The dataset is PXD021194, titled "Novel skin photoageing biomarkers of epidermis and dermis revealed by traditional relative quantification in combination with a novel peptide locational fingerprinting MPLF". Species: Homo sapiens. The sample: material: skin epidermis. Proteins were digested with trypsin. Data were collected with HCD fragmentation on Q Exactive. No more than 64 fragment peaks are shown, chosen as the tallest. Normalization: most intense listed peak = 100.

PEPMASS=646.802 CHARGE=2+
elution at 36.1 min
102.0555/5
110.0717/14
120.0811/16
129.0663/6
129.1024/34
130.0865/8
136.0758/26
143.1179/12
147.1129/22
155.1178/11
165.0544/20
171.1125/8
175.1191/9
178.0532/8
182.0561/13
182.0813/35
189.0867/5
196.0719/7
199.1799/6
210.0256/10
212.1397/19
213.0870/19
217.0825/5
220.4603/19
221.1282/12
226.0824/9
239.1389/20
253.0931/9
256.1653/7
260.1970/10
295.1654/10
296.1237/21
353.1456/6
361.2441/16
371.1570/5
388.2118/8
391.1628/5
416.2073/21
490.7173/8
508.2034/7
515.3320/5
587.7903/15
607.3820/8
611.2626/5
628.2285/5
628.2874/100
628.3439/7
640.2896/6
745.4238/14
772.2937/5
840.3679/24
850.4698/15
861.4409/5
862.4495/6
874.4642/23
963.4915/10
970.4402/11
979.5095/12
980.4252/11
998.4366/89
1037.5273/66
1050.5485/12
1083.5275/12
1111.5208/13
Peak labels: 136.0758 imm(Y), 182.0813 y1, 295.1654 y2, 371.1570 PDTG internal, 388.2118 a3, 416.2073 b3, 490.7173 b9-H2O++, 611.2626 b5-NH3, 628.2874 b5, 840.3679 b7, 970.4402 a9, 980.4252 b9-H2O, 998.4366 b9, 1083.5275 a10, 1111.5208 b10
Ranking:
* RC[+57.0215]VPDPDTGLY, 99%
Mods: carbamidomethylation on C2; Molecular formula: C55H85N15O19S; Share of listed intensity explained: 38%; Bonds covered: 5 of 10; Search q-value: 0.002; Specificity: one end was not made by the enzyme; Residues whose order the peaks leave open: R1-V3, P4-D5, P6-D7, T8-G9